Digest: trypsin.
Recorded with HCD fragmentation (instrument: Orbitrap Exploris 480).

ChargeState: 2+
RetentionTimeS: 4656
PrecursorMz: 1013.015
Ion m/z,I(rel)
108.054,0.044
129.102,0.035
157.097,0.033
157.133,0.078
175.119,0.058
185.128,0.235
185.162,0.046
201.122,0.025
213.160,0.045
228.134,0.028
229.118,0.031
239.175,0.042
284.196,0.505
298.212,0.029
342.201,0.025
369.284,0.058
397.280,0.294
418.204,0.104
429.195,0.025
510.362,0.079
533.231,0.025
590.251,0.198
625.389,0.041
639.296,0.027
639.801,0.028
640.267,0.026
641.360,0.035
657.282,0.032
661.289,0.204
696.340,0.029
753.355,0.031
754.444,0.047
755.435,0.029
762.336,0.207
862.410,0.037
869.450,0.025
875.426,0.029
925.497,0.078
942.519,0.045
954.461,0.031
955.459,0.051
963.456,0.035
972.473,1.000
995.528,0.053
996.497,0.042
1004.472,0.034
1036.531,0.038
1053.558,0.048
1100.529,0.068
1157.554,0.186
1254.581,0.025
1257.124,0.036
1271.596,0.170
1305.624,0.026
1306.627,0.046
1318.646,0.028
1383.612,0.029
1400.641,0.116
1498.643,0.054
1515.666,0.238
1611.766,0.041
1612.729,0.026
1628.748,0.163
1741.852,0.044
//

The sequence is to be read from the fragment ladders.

At charge 2+, a precursor m/z of 1013.015 gives a neutral mass of 2024.015 Da.

With water plus a proton (19.018) as the starting point, the y ladder from the C-terminus reads:
y1 175.119: +156.101 = R
y3 418.204: +243.085 = possibly D + Q, or E + N, or G + W (order not shown)
y4 533.231: +115.027 = D
y5 590.251: +57.020 = G
y6 661.289: +71.038 = A
y7 762.336: +101.047 = T
y8 875.426: +113.090 = L/I
y9 972.473: +97.047 = P
y10 1100.529: +128.056 = Q
y11 1157.554: +57.025 = G
y12 1271.596: +114.042 = N
y13 1400.641: +129.045 = E
y14 1515.666: +115.025 = D
y15 1628.748: +113.082 = L/I
From: last y ion; to: whole peptide (MH+); difference: 396.27 = a stretch that the mass alone does not identify

b ladder as read from the N-terminus, with a proton (1.007) as the base:
b2 185.128: +184.121 = possibly A + L/I (order not shown)
b3 284.196: +99.068 = V
b4 397.280: +113.084 = L/I
b5 510.362: +113.082 = L/I
b6 625.389: +115.027 = D
b(n) 925.497: +300.108 = possibly H + Y, or N + W (order not shown)
b(n) 1053.558: +128.061 = Q

Together the steps give [gap 184.121]VLLDENGQPLTAGD[gap 243.085]R, with each open stretch written as its mass. I and L are not distinguished.

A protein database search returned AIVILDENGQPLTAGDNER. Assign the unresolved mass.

Gap 184.121 -> AI (184.121)
Gap 243.085 -> NE (243.086)
Total: 2024.017 Da calculated, 2024.015 Da from the precursor.

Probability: 0.99
Labelled peaks: 157.133 -> a2+, 175.119 -> y1+, 185.128 -> b2+, 201.122 -> internal-LD-CO, 213.160 -> internal-IV, 229.118 -> internal-LD, 284.196 -> b3+, 342.201 -> internal-ILD, 369.284 -> a4+, 397.280 -> b4+, 418.204 -> y3+, 510.362 -> b5+, 533.231 -> y4+, 590.251 -> y5+, 625.389 -> b6+, 661.289 -> y6+, 762.336 -> y7+, 862.410 -> y16-H2O++, 875.426 -> y8+, 925.497 -> b9+, 954.461 -> y9-H2O+, 972.473 -> y9+, 1036.531 -> b10-NH3+, 1053.558 -> b10+, 1100.529 -> y10+, 1157.554 -> y11+, 1271.596 -> y12+, 1383.612 -> y13-NH3+, 1400.641 -> y13+, 1498.643 -> y14-NH3+, 1515.666 -> y14+, 1628.748 -> y15+